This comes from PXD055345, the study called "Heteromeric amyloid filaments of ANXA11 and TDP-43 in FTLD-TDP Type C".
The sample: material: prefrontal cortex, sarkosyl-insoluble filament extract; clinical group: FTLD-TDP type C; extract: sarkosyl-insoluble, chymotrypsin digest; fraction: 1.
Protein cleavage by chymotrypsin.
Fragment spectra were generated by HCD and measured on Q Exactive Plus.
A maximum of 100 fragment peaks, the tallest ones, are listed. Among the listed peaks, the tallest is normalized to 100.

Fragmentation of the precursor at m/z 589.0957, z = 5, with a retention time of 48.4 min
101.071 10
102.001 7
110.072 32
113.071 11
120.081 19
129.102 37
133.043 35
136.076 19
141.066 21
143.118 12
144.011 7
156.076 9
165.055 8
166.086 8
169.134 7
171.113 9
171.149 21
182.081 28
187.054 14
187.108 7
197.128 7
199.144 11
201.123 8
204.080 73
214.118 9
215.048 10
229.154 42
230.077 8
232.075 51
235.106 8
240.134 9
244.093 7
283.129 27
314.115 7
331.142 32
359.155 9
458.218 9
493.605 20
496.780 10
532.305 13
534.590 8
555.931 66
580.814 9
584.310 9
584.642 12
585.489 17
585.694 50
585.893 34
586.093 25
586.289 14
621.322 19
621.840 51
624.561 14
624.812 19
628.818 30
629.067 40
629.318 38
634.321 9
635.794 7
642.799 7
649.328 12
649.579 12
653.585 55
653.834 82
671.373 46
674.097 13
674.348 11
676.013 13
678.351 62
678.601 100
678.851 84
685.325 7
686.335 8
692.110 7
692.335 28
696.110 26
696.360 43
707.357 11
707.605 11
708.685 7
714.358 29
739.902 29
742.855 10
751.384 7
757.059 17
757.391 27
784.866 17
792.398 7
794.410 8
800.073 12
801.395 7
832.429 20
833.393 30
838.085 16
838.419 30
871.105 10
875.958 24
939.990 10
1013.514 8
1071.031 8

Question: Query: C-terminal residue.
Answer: Tyrosine (Y).

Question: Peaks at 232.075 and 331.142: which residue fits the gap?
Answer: The distance between the peaks is 99.067, which fits the residue mass of valine (V), 99.068.

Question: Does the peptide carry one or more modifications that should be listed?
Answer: Yes, the peptide is modified: carbamidomethylation on C1.

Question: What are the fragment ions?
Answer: imm. Q 101.071, imm. H 110.072, imm. F 120.081, a(1) 133.043, imm. Y 136.076, y(1) 182.081, a(2) 204.080, b(2) 232.075, b(3) 331.142, y(3)-NH3 458.218, y(12)+++ 493.605, y(15)+++ 584.310, y(15)+++ M+1 584.642, parent-H2O^5 585.489, parent-NH3^5 585.694, parent-NH3^5 M+1 585.893, parent-NH3^5 M+2 586.093, parent-NH3^5 M+3 586.289, y(10)++ 621.840, y(11)++ 671.373, y(17)+++ 676.013, y(5) 686.335, y(18)+++ 714.358, y(12)++ 739.902, y(19)+++ 757.059, y(19)+++ M+1 757.391, y(20)+++ 800.073, b(7) 801.395, y(14)++ 832.429, y(21)+++ 838.085, y(21)+++ M+1 838.419, y(22)+++ 871.105, y(15)++ 875.958, y(16)++ 939.990, y(17)++ 1013.514, y(18)++ 1071.031

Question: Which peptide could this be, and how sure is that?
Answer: C(+57.02)AVVNEKDFQSGQHVIVRTSPNHRY 99%

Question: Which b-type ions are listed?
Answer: b2, b3 and b7.

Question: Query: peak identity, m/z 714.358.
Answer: The peak at m/z 714.358 belongs to y(18)+++, i.e. the last 18 residues (DFQSGQHVIVRTSPNHRY), charge 3+.